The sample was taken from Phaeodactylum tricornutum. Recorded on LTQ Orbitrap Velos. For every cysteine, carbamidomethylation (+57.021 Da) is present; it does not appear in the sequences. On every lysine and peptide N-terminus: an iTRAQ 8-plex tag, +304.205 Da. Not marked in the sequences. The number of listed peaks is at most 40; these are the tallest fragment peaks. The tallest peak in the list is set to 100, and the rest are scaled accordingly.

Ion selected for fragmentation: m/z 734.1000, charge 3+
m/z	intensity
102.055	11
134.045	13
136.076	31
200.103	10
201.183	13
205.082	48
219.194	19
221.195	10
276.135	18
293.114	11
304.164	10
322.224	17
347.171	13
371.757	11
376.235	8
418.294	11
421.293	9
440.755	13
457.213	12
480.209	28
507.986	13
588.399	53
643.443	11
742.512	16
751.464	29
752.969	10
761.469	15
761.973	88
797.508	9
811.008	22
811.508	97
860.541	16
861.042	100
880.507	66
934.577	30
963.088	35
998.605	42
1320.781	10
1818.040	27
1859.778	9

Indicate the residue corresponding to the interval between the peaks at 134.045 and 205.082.
The residue mass of alanine (A) is 71.037, which matches the gap of 71.037.

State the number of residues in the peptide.
Residue count: 15.

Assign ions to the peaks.
861.042 (b10^2), 811.508 (b9^2), 761.973 (b8^2), 880.507 (b5), 588.399 (b3), 205.082 (y2), 998.605 (b13^2), 963.088 (b12^2), 136.076 (Y immonium), 934.577 (b11^2), 751.464 (b4), 480.209 (y5), 276.135 (int(FGA)), 742.512 (int(PIKV)), 347.171 (int(FGAA)), 134.045 (y1), 418.294 (b1), 102.055 (E immonium), 293.114 (int(YE)), 643.443 (int(PIK)), 200.103 (int(GAA)), 1320.781 (y10), 752.969 (b8-H2O^2), 304.164 (int(VFG))

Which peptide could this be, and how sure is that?
  LGLYEPIKVVFGAAD: 0.99

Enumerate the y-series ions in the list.
y1, y2, y5 and y10.